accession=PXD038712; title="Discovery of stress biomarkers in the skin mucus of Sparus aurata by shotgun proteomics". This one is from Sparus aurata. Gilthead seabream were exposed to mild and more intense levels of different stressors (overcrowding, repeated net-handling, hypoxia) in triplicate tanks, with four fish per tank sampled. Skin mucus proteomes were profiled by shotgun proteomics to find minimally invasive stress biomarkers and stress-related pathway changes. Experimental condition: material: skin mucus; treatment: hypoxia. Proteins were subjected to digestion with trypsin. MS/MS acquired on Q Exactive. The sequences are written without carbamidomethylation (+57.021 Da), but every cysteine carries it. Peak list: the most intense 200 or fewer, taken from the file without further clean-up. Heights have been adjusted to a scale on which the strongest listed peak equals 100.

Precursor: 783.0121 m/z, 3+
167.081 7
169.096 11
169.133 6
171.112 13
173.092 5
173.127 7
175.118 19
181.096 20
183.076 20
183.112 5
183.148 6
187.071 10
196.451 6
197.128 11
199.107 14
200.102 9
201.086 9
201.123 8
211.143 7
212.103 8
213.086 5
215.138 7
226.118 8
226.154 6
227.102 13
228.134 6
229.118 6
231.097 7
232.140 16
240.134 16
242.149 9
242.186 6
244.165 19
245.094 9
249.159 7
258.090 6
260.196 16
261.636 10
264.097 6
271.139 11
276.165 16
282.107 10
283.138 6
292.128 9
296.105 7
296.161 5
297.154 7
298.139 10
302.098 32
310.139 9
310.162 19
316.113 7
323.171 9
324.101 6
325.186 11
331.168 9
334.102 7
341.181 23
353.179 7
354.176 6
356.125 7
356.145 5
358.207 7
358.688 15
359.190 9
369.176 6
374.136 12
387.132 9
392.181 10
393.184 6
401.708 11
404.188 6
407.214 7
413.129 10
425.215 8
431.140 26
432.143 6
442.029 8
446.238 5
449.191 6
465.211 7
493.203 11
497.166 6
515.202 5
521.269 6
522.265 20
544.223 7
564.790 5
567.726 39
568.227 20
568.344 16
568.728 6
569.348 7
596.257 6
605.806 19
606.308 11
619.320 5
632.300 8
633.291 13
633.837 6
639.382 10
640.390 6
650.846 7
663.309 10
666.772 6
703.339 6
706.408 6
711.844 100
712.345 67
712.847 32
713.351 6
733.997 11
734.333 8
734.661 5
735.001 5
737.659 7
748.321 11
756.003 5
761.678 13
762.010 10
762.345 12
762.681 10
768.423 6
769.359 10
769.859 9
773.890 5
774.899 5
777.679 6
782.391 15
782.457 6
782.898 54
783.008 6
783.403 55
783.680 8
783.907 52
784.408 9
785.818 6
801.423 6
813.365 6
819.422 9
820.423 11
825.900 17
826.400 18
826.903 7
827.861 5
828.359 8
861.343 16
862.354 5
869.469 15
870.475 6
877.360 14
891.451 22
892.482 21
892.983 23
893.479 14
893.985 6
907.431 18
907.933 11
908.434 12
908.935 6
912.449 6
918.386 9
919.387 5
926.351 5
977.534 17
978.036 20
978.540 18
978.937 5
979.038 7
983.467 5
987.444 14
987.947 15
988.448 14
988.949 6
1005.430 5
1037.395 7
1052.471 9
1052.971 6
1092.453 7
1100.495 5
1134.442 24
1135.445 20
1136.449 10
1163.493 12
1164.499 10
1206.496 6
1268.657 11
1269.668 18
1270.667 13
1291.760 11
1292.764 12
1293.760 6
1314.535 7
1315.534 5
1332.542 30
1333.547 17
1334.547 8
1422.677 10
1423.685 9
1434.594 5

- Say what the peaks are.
  181.10	b2-CH4SO
242.15	GAL internal
242.19	y2-H2O
245.09	b2
260.20	y2
276.17	y5^2+
292.13	YGA internal
310.14	b3-CH4SO
356.13	b3-H2O
374.14	b3
387.13	PEC internal
392.18	YLD internal
605.81	y11^2+
606.31	y11^2+ isotope
711.84	y13^2+
712.35	y13^2+ isotope
712.85	y13^2+ 2nd isotope
713.35	y13^2+ 3rd isotope
734.00	y19^3+
734.33	y19^3+ isotope
761.68	precursor-CH4SO^3+
762.01	precursor-CH4SO^3+ isotope
762.35	precursor-CH4SO^3+ 2nd isotope
762.68	precursor-CH4SO^3+ 3rd isotope
769.36	y14^2+
769.86	y14^2+ isotope
783.01	precursor^3+
825.90	y15^2+
826.40	y15^2+ isotope
826.90	y15^2+ 2nd isotope
861.34	b7-CH4SO
862.35	b7-CH4SO isotope
907.43	y16^2+
907.93	y16^2+ isotope
908.43	y16^2+ 2nd isotope
908.94	y16^2+ 3rd isotope
978.94	y17-NH3^2+
987.44	y17^2+
987.95	y17^2+ isotope
988.45	y17^2+ 2nd isotope
988.95	y17^2+ 3rd isotope
1092.45	b19-NH3^2+
1100.50	y19^2+
1422.68	y13
1423.69	y13 isotope

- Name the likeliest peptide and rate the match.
  M[Oxidation]PECYLDPDTERDASYGALK
Reliability: 0.99
Next best: none in contention